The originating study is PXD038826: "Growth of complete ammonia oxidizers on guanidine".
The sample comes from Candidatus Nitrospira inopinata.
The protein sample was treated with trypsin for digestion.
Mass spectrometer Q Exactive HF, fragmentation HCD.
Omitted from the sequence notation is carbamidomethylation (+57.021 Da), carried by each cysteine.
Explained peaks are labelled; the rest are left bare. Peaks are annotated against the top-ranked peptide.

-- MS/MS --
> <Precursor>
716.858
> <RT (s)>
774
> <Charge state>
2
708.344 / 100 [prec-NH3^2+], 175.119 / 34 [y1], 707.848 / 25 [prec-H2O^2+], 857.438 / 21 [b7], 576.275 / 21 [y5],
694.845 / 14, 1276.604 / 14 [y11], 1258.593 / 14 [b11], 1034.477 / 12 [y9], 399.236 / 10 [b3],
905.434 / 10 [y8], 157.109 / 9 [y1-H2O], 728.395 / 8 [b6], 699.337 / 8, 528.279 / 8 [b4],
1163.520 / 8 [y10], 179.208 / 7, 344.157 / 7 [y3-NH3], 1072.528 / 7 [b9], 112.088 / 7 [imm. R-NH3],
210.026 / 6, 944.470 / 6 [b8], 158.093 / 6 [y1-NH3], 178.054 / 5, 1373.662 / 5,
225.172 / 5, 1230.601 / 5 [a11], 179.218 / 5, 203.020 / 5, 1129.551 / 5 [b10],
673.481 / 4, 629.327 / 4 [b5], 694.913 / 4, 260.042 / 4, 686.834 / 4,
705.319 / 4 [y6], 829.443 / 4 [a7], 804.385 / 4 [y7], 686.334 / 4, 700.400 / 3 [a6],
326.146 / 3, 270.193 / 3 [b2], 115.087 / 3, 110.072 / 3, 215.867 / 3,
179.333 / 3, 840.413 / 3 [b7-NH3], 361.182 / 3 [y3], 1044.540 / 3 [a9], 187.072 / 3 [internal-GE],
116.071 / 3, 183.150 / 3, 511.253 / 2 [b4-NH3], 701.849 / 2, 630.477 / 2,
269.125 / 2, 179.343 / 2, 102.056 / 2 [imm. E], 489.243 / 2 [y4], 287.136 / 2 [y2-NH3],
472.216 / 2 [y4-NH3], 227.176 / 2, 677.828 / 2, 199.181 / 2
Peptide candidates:
1. RLEETVESQGER, secure
Modified residues: none | Formula: C57H97N19O24 | Monoisotopic mass: 1431.6954 Da | Explained intensity: 76% | Bond coverage: 11 of 11 | Protein's organism: Candidatus Nitrospira | Neutral mass: 1431.701 Da